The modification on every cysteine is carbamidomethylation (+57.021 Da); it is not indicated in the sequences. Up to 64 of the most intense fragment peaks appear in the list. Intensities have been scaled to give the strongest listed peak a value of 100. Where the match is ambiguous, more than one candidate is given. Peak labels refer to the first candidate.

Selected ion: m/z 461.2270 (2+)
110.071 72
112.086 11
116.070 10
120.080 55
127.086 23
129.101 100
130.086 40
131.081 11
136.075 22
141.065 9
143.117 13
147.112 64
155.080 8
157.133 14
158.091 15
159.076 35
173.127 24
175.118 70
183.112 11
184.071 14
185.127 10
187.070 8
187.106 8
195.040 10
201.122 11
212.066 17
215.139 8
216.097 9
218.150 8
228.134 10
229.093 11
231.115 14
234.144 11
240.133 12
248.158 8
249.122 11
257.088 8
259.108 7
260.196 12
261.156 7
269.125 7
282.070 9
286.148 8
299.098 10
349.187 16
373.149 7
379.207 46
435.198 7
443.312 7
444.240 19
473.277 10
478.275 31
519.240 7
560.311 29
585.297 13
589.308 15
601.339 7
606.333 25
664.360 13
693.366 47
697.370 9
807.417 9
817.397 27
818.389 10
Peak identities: y1 (175.12), y3 (379.21), y4 (478.28), y5 (606.33), y6 (693.37), b2 (229.09), y1-17 (158.09), y5-17 (589.31), b2-17 (212.07), b3-17 (299.10), imm(R-17) (112.09), imm(F) (120.08)
Leading candidate: NNSQVGFR, probability 99%
Modified residues: none | Chemical formula: C38H60N14O13 | Theoretical neutral mass: 920.4464 Da | Mass error: -7.6 ppm | Explained intensity: 29% | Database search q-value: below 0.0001 | Protein: Selenocysteine insertion sequence-binding protein 2-like (SECISBP2L, Q93073) | Protein positions: 342-349 | Residues whose order the peaks leave open: G6-F7

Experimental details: The sample derives from Homo sapiens. The study looks for interaction partners that may mediate oncogenesis driven by the FGFR3-TACC3 fusion in lung cancer. FLAG immunoprecipitates from A549 cells expressing FGFR3 or one of two FGFR3-TACC3 fusion variants (FTS, FTL) were analysed by label-free quantitative proteomics. The sample: strain: A549; material: cell lysate immunoprecipitate; extract: anti-FLAG immunoprecipitation. Peptides were produced with trypsin as the protease. The spectra come from Orbitrap Exploris 480, and fragmentation was by HCD.